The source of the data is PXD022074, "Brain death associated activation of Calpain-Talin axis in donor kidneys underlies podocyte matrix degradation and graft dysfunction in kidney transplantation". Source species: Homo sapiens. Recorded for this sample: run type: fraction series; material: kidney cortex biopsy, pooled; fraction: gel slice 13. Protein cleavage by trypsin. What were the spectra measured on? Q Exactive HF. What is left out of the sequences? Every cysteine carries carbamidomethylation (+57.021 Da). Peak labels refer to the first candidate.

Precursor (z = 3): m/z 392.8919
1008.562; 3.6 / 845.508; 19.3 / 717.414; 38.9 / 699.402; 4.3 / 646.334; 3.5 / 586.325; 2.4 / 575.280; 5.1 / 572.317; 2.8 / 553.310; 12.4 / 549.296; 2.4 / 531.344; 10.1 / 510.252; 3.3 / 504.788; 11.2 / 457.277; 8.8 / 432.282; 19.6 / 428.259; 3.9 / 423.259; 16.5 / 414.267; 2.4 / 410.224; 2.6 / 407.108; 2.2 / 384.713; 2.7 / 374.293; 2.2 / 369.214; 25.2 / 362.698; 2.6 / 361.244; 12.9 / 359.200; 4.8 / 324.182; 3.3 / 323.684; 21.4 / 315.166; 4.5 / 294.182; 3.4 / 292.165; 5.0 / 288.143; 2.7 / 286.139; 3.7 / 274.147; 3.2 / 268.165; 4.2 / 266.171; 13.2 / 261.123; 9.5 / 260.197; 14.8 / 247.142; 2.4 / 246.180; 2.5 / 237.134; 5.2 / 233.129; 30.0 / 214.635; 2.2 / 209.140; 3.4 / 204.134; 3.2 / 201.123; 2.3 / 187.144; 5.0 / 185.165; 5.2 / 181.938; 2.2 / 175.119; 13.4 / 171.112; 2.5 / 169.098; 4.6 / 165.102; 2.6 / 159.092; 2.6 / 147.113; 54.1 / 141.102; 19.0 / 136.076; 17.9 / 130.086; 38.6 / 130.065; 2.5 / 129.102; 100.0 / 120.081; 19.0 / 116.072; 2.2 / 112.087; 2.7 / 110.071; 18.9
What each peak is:
147.11: y1
260.20: y2
361.24: y3
432.28: y4
531.34: y5
717.41: y7
845.51: y8
423.26: y8²⁺
1008.56: y9
504.79: y9²⁺
553.31: y10²⁺
369.21: y10³⁺
169.10: b2
129.10: y1-H2O
130.09: y1-NH3
414.27: y4-H2O
699.40: y7-H2O
141.10: a2
171.11: internal-VA
233.13: internal-PY-CO
261.12: internal-PY
286.14: internal-GEV
292.17: internal-YK
315.17: internal-KGE
575.28: internal-PYKGE
136.08: Y immonium
Peptide: APYKGEVATLK - 0.99
Modifications: none
Chemical formula: C54H89N13O16
Calculated mass: 1175.6550 Da
Intensity explained: 72%
Neutral mass: 1175.654 Da
Residues the ladder does not order: G5-E6